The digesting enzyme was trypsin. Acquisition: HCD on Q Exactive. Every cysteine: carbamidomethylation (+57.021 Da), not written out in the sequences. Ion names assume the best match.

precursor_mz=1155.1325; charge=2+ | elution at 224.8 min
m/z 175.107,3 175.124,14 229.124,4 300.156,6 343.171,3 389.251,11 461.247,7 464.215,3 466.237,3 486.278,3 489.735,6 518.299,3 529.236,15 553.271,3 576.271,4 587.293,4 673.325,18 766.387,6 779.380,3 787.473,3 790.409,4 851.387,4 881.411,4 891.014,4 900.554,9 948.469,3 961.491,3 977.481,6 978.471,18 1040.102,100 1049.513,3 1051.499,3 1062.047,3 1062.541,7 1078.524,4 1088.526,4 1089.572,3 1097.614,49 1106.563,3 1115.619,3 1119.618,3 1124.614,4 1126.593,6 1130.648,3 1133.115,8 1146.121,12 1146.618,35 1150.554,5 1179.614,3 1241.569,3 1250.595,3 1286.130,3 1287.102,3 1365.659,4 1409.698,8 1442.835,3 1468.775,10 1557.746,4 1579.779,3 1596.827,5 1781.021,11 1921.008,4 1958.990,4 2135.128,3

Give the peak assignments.
389.251 -> y3, 518.299 -> y4, 787.473 -> y7, 900.554 -> y8, 1130.648 -> y10, 1442.835 -> y13, 1781.021 -> y16, 891.014 -> y16²⁺, 1040.102 -> y19²⁺, 1097.614 -> y20²⁺, 529.236 -> b5, 1179.614 -> b11, 1409.698 -> b13, 790.409 -> b15²⁺, 1921.008 -> b18, 2135.128 -> b20, 1049.513 -> b10-NH3, 1146.121 -> p-H2O²⁺, 1146.618 -> p-NH3²⁺, 300.156 -> int. ELG

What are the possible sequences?
DDAARPQIAQLTELGLVELTR - 99%

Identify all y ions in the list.
y3, y4, y7, y8, y10, y13, y16, y19 and y20.

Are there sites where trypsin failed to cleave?
Missed cleavages: none.

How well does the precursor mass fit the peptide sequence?
Error in ppm: +5.1 (calculated m/z 1155.1266).

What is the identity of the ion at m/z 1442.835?
Ion: y13. m/z: 1442.835. Corresponds to the last 13 residues (AQLTELGLVELTR), charge 1+.